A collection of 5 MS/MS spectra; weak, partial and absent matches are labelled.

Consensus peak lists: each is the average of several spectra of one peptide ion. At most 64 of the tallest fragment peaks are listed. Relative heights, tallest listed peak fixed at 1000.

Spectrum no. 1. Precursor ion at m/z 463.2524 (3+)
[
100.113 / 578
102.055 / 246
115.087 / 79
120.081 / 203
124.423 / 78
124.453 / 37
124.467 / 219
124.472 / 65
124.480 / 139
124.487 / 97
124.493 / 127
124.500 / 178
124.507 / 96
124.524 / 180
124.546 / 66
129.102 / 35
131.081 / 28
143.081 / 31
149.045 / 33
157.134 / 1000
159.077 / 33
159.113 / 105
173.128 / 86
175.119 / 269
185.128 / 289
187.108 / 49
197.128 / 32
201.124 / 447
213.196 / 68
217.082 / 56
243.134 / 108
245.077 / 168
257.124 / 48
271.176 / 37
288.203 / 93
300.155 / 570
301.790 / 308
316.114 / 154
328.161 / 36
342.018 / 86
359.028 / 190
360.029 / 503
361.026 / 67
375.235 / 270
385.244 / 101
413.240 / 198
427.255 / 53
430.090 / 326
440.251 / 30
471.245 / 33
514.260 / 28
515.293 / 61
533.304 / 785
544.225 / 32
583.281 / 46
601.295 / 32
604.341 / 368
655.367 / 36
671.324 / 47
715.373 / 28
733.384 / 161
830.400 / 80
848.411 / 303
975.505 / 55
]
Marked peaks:
  175.119 y1
  288.203 y2
  375.235 y3
  533.304 y5
  604.341 y6
  733.384 y7
  848.411 y8
  975.505 y9
  185.128 b2
  300.155 b3
  413.240 b4
  655.367 b6
  271.176 y2-NH3
  515.293 y5-H2O
  715.373 y7-H2O
  830.400 y8-H2O
  157.134 a2
  385.244 a4
  115.087 int(AA-CO)
  131.081 int(AS-CO)
  143.081 int(AA)
  159.077 int(AS)
  173.128 int(SI-CO)
  201.124 int(SI)
  217.082 int(DE-CO)
  243.134 int(I(+14.02)D)
  245.077 int(DE)
  316.114 int(DEA)
  471.245 int(DLI(+14.02)D)
  102.055 immonium E
Shortlist:
* AIDLI(+14.02)DEAASSIR - 99%
Protein match: Chaperone protein ClpB (clpB, P63284)

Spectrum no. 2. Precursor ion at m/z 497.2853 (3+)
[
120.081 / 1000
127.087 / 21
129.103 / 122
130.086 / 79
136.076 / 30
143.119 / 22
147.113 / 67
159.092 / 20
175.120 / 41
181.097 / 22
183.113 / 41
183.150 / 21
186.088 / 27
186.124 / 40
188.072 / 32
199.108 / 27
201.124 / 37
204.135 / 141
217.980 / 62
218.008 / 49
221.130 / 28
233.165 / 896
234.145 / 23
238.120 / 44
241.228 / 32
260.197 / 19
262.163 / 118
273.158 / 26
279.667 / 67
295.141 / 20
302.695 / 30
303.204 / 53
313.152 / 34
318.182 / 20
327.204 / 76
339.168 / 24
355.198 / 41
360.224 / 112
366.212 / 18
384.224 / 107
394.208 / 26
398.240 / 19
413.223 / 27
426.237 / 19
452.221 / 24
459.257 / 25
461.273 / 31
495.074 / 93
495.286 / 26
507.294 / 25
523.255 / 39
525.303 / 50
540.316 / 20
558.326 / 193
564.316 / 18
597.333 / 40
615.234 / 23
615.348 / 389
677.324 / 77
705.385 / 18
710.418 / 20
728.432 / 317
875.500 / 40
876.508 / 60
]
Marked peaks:
  147.113 y1
  204.135 y2
  303.204 y3
  360.224 y4
  461.273 y5
  558.326 y6
  279.667 y6++
  728.432 y8
  355.198 b4
  615.348 b6
  875.500 b8
  129.103 y1-H2O
  130.086 y1-NH3
  186.124 y2-H2O
  540.316 y6-H2O
  710.418 y8-H2O
  183.150 a2
  327.204 a4
  181.097 int(PT-H2O)
  199.108 int(PT)
  313.152 int(GPTG)
  318.182 int(FLG)
  120.081 immonium F
Shortlist:
* PIGSFLFLGPTGVGK - 98%
Protein match: Chaperone protein ClpB (clpB, P63284)

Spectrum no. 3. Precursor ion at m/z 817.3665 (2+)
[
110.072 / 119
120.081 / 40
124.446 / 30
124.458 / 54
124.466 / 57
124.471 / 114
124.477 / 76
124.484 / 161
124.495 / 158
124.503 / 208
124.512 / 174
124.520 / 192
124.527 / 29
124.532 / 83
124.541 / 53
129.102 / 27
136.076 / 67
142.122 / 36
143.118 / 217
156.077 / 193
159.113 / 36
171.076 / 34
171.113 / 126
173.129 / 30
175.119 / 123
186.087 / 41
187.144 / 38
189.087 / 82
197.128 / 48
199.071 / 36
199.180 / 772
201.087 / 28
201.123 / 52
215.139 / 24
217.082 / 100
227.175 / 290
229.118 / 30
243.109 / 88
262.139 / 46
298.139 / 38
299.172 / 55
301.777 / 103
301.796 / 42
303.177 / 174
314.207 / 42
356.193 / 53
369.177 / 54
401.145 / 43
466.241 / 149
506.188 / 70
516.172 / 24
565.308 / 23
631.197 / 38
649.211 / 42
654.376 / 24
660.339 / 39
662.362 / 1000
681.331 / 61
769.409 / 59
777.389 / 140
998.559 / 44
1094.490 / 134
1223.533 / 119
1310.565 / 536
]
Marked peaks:
  175.119 y1
  303.177 y3
  466.241 y4
  565.308 y5
  662.362 y6
  777.389 y7
  227.175 b2
  1094.490 y10-NH3
  1223.533 y11-NH3
  199.180 a2
  197.128 int(PV)
  136.076 immonium Y
Shortlist:
* LLS(+79.97)ENGYDPVYGAR - 70%
* LLSENGY(+79.97)DPVYGAR - 25%
The fragments leave the site open.
Protein match: Chaperone protein ClpB (clpB, P63284)

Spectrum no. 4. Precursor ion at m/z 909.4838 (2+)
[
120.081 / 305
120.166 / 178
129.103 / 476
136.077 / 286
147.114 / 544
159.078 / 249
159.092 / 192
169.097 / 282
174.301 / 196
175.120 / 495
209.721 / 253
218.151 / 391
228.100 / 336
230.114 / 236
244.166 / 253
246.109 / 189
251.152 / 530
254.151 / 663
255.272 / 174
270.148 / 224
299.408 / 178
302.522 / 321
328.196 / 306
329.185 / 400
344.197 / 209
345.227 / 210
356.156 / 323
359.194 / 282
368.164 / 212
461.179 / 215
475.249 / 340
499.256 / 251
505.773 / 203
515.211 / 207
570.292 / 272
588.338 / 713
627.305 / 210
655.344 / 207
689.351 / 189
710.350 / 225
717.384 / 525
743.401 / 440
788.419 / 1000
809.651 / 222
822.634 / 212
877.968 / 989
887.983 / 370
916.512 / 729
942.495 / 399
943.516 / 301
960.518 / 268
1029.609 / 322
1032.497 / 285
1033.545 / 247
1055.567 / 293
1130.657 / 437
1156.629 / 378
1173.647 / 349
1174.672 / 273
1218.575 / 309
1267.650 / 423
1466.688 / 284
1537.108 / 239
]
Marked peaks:
  147.114 y1
  218.151 y2
  475.249 y4
  588.338 y5
  717.384 y6
  788.419 y7
  916.512 y8
  1029.609 y9
  1130.657 y10
  159.078 b2
  359.194 b4
  129.103 y1-H2O
  328.196 y3-H2O
  329.185 y3-NH3
  254.151 b3-H2O
  244.166 a3
Shortlist:
* ASLSGT(+43.01)QTIKAELEQAK - 99%
Protein match: Chaperone protein ClpB (clpB, P63284)

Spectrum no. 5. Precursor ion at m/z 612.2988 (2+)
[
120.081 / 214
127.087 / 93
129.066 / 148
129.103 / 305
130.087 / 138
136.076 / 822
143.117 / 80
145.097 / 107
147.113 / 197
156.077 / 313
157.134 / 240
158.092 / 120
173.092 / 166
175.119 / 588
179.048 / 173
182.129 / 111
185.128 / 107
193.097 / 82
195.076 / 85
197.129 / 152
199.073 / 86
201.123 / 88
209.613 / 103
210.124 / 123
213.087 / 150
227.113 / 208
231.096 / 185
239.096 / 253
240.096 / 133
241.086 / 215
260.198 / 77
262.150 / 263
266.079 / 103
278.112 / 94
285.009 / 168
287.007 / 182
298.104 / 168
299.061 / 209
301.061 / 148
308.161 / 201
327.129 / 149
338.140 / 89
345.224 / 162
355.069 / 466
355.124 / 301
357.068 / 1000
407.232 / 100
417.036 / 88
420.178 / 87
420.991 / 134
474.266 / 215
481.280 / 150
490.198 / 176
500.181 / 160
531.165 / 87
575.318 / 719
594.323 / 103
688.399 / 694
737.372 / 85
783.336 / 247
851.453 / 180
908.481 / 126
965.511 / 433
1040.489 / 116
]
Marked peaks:
  175.119 y1
  345.224 y3
  474.266 y4
  575.318 y5
  688.399 y6
  851.453 y7
  908.481 y8
  965.511 y9
  158.092 y1-NH3
  298.104 b3-H2O
  355.124 b4-H2O
  231.096 a2
  278.112 int(GGY)
  136.076 immonium Y
Shortlist:
* EEGGYLTEAVR - 99%
Protein match: Chaperone protein ClpB (clpB, P63284)

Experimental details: Derived from Escherichia coli. MS/MS fragmentation: HCD.